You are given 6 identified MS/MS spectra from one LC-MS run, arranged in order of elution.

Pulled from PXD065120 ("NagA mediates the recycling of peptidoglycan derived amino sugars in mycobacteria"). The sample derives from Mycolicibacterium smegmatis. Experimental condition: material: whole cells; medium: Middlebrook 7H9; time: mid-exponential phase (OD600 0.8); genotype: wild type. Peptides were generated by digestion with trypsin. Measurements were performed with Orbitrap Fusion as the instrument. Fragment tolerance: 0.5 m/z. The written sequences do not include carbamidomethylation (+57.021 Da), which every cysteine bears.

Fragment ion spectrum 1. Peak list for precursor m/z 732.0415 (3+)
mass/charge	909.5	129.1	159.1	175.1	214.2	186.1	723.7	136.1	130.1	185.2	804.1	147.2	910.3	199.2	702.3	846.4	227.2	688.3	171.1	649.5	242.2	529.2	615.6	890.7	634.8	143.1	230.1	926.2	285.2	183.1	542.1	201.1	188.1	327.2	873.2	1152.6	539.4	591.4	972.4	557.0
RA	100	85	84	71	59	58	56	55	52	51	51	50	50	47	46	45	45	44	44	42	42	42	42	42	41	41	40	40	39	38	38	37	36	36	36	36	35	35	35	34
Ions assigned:
129.1 y1-H2O
136.1 imm. Y
147.2 y1
199.2 a2
227.2 b2
529.2 b5
539.4 y5
909.5 y9
1152.6 y12
Peptide matches:
1. IINTSSGAGLQGSVGQANYSAAK, probability 90%
Precursor error: +0.0 ppm

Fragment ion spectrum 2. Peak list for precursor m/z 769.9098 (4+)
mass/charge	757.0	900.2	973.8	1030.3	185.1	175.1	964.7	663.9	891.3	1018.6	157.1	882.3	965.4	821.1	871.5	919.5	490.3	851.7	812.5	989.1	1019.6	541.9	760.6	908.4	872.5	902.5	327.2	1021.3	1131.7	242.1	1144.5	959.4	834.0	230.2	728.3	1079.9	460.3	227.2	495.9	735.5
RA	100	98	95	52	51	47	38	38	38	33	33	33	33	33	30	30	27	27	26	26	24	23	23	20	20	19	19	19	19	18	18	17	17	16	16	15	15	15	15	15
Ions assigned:
157.1 a2 or y1-H2O
175.1 y1
185.1 b2
242.1 b3
327.2 a4
460.3 b9²⁺
490.3 y4
663.9 y11²⁺
728.3 y12²⁺
757.0 y13²⁺
821.1 y14²⁺
851.7 y22³⁺
871.5 y15²⁺
900.2 y16²⁺
902.5 b9-NH3
908.4 y24³⁺
919.5 b9
973.8 y17²⁺
1018.6 b10
1019.6 b10+i
1030.3 y18²⁺
1079.9 y19²⁺
1131.7 b11
1144.5 y20²⁺
Peptide matches:
1. LAGLVAHQEVLFGTQGETLTIRHDSLDR, probability 99%
Precursor error: -0.0 ppm

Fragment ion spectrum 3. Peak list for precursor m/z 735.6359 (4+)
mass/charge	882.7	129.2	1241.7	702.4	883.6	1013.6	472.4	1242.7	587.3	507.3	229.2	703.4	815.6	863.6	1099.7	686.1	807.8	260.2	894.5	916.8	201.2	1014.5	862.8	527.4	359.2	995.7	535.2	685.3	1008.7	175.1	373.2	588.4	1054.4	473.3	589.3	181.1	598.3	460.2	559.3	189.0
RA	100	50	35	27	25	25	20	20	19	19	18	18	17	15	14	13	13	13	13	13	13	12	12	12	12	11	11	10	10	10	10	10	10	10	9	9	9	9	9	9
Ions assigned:
175.1 y1
201.2 a2
229.2 b2
359.2 y3
472.4 y4
507.3 y9²⁺
527.4 b5
587.3 y5
588.4 y5+i
598.3 b6
685.3 y6-NH3 or y12²⁺
702.4 y6
807.8 y14²⁺
815.6 y7
1013.6 y9
1014.5 y9+i
1099.7 b11
1241.7 y11
1242.7 y11+i
Peptide matches:
1. IDKGLAEEADGVQLMKPMPTLDDLLAR, probability 99%
Precursor error: +0.0 ppm

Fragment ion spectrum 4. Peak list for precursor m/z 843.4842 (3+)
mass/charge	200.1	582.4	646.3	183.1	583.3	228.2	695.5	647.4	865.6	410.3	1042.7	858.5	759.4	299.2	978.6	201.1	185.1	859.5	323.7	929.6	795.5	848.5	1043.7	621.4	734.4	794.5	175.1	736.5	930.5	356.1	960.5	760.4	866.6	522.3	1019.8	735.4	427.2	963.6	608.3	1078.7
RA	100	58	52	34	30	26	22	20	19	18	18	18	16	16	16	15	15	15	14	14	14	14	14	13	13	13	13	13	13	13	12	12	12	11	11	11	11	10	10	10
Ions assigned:
175.1 y1
183.1 b2-NH3
200.1 b2
228.2 y2-H2O
299.2 b3
323.7 y6²⁺
410.3 b4-NH3
427.2 b4
522.3 b5-H2O or y10²⁺
646.3 y6
647.4 y6+i
759.4 y7
794.5 y15-H2O²⁺
848.5 b8-H2O
858.5 y8
929.6 y9
1042.7 y10
1043.7 y10+i
Peptide matches:
1. AQVQLNVLGVHDLVLAVLPGM(+15.99)VAR, probability 90%
Precursor error: -0.0 ppm

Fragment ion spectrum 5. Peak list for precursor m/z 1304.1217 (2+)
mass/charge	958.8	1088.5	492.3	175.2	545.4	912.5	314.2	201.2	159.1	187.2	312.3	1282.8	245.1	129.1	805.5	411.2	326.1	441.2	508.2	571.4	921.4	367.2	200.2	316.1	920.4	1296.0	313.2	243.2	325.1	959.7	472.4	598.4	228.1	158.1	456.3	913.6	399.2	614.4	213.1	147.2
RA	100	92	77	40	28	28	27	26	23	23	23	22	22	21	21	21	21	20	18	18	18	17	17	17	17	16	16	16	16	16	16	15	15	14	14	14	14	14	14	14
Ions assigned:
158.1 y1-NH3
175.2 y1
243.2 b2-H2O
472.4 b5-H2O
492.3 y4
614.4 b11²⁺
805.5 y7
920.4 y8
921.4 a9
958.8 y16²⁺
1088.5 y19²⁺
1296.0 prec-NH3²⁺
Peptide matches:
1. IFGDGSDTRDYVFVDDVVDAFVR, probability 90%
Precursor error: -0.0 ppm

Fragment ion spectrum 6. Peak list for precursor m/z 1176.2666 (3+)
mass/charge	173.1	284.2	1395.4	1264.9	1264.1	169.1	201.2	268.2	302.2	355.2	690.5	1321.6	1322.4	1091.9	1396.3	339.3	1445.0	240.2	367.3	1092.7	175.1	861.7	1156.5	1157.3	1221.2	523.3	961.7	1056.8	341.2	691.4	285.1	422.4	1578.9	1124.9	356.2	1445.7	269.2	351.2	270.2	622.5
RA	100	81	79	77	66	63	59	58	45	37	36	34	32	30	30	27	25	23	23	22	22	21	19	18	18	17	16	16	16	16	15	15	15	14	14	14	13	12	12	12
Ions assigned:
173.1 a2
175.1 y1
201.2 b2
284.2 b3-H2O
302.2 b3
355.2 b4-H2O
523.3 b6-H2O
622.5 b7-H2O
690.5 y6
691.4 y6+i
861.7 y16²⁺
961.7 y8
1091.9 y20²⁺
1156.5 y21²⁺
1264.1 y23²⁺
1321.6 y24²⁺
Peptide matches:
1. TVTAPAVVFDSQEAFLEAFGAGELDRDFVGVLR, probability 90%
Precursor error: -0.0 ppm